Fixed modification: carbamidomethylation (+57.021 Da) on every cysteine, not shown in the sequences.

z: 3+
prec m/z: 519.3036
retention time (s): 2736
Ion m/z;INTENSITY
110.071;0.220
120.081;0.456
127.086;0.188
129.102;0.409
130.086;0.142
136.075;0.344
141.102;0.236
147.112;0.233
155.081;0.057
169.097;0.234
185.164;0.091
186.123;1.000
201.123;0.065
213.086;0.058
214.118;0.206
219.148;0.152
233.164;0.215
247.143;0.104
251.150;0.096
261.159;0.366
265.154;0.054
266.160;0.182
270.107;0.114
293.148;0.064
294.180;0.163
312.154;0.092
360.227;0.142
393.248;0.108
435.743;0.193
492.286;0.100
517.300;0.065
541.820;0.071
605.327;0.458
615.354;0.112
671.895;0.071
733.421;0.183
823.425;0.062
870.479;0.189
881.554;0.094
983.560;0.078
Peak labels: 186.12: a2 | 605.33: y5 | 120.08: imm F | 129.10: y1-H2O | 261.16: int. LF | 147.11: y1 | 110.07: imm H | 233.16: int. LF-CO | 214.12: b2 | 435.74: y7²⁺ | 870.48: y7 | 733.42: y6 | 266.16: int. HK | 294.18: y2 | 219.15: int. FV-CO | 130.09: y1-NH3 | 360.23: int. VLF | 615.35: y10²⁺ | 393.25: y3 | 247.14: int. FV | 492.29: y8²⁺ | 251.15: int. IH | 312.15: int. PDV | 983.56: y8 | 671.90: y11²⁺ | 541.82: y9²⁺ | 213.09: int. PD
Best hit: NVLFVIHKPDVFK
ID confidence: almost certain, 99%
Formula: C76H118N18O17
Theoretical neutral mass: 1554.8922 Da
Share of listed intensity explained: 78%
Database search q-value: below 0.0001
From protein: NAC-A/B domain-containing protein (PTTT1_LOCUS22603, A0A8J9TLS6)
Taxon: Phaeodactylum tricornutum
Precursor neutral mass: 1554.889 Da

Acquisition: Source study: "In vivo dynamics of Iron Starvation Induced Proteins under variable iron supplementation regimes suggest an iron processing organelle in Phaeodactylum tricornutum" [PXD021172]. The sample is from Phaeodactylum tricornutum. Recorded for this sample: material: cells. Cleavage enzyme: trypsin. Spectra from Q Exactive Plus.